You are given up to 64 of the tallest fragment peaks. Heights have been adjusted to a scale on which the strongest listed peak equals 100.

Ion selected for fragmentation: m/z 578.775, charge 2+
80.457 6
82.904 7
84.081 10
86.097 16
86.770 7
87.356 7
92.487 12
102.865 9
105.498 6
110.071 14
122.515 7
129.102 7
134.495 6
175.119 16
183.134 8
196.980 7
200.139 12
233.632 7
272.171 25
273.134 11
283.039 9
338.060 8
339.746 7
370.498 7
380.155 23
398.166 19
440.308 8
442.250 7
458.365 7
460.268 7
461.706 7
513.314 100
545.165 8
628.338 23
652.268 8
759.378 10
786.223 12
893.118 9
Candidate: (pyro)-QANTMDPQLR
How sure: very likely, 90%
Mods: cyclisation to pyroglutamate on the N-terminus; Elemental formula: C47H77N15O17S; Monoisotopic mass: 1155.5343 Da; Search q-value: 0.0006; Precursor neutral mass: 1155.535 Da
Marked peaks:
80.457 6 n/a
82.904 7 n/a
84.081 10 n/a
86.097 16 L/I immonium
86.770 7 n/a
87.356 7 n/a
92.487 12 n/a
102.865 9 n/a
105.498 6 n/a
110.071 14 n/a
122.515 7 n/a
129.102 7 n/a
134.495 6 n/a
175.119 16 y1
183.134 8 n/a
196.980 7 n/a
200.139 12 n/a
233.632 7 n/a
272.171 25 n/a
273.134 11 n/a
283.039 9 n/a
338.060 8 n/a
339.746 7 n/a
370.498 7 n/a
380.155 23 b4-H2O
398.166 19 b4
440.308 8 n/a
442.250 7 n/a
458.365 7 n/a
460.268 7 n/a
461.706 7 n/a
513.314 100 y4
545.165 8 n/a
628.338 23 y5
652.268 8 n/a
759.378 10 y6
786.223 12 n/a
893.118 9 n/a

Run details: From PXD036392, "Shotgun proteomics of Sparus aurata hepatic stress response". This one is from Sparus aurata. Protein cleavage by trypsin. Instrument: Q Exactive.